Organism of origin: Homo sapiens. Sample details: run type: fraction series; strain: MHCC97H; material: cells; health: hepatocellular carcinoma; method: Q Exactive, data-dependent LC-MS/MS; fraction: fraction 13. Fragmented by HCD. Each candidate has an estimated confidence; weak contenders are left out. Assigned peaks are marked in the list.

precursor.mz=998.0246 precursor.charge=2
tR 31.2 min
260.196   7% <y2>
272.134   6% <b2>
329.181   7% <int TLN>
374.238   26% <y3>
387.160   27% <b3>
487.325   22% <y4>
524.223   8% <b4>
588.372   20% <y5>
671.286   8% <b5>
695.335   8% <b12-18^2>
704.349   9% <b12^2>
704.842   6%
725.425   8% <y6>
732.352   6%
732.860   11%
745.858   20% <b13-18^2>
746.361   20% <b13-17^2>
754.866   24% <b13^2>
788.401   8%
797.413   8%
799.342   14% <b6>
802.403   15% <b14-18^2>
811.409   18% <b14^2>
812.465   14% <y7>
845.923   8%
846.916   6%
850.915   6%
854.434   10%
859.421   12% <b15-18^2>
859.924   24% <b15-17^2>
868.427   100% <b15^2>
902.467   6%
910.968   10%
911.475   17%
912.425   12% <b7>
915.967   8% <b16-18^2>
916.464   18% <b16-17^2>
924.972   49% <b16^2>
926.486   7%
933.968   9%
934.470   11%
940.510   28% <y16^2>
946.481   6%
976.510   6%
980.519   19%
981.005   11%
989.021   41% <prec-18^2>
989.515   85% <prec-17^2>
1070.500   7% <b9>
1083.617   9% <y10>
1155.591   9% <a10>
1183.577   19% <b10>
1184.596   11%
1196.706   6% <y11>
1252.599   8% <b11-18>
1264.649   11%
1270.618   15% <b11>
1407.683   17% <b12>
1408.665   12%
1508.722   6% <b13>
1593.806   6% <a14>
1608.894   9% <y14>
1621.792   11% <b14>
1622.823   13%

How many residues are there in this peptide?
17 residues in total.

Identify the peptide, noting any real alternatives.
DRDHFQLGTLSHTLNIK
Confidence: confident

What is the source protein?
AP-3 complex subunit beta-1 (AP3B1, O00203), residues 613 to 629.

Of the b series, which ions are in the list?
b2, b3, b4, b5, b6, b7, b9, b10, b11, b12, b13, b14, b15 and b16.